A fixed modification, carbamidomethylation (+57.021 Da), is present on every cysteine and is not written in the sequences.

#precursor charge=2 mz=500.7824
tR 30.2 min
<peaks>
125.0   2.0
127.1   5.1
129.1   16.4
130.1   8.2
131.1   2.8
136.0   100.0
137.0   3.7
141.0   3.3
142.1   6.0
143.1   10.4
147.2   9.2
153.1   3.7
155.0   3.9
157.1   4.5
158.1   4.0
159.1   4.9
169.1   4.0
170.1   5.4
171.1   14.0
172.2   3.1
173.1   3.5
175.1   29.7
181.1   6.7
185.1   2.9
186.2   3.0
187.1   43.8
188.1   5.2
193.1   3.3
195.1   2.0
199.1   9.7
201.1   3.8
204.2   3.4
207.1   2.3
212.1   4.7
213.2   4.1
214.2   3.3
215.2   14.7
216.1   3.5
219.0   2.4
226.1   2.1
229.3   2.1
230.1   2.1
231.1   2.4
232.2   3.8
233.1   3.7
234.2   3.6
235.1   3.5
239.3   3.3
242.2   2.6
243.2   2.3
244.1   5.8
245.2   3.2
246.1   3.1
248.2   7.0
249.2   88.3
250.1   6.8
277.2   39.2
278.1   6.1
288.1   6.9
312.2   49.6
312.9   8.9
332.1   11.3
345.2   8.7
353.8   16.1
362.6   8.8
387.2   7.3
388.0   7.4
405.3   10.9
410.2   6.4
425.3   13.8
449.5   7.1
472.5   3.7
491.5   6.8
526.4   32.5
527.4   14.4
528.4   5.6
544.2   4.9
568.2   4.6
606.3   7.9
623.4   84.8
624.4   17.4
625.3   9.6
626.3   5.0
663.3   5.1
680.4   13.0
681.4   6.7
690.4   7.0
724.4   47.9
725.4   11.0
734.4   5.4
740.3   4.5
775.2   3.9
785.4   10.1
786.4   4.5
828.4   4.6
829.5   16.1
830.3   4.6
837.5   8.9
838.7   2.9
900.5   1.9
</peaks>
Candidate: YLTPTLHR
Match probability: 0.99
Calculated mass: 999.5502 Da
Share of listed intensity explained: 43%
Backbone bonds with an ion: 7 of 7
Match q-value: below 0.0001
Protein match: ThiF family protein (MSMEG_2198, A0QUG4)
Position in protein: 541-548
Organism: Mycolicibacterium smegmatis
Observed mass: 999.550 Da
Marked peaks: 175.1 (y_1+), 249.2 (a_2+), 277.2 (b_2+), 312.2 (y_2+), 353.8 (y_6-H2O++), 425.3 (y_3+), 526.4 (y_4+), 527.4 (y_4+ isotope), 606.3 (y_5-NH3+), 623.4 (y_5+), 624.4 (y_5+ isotope), 724.4 (y_6+), 725.4 (y_6+ isotope), 837.5 (y_7+)

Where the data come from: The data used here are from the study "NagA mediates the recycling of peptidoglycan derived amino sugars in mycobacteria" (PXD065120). The biological source of the sample is Mycolicibacterium smegmatis. Recorded for this sample: material: whole cells; medium: Middlebrook 7H9; time: mid-exponential phase (OD600 0.8); genotype: nagA deletion mutant. The digesting enzyme was trypsin. Measured on Orbitrap Fusion. Low-resolution MS/MS; allow 0.5 m/z on fragment masses.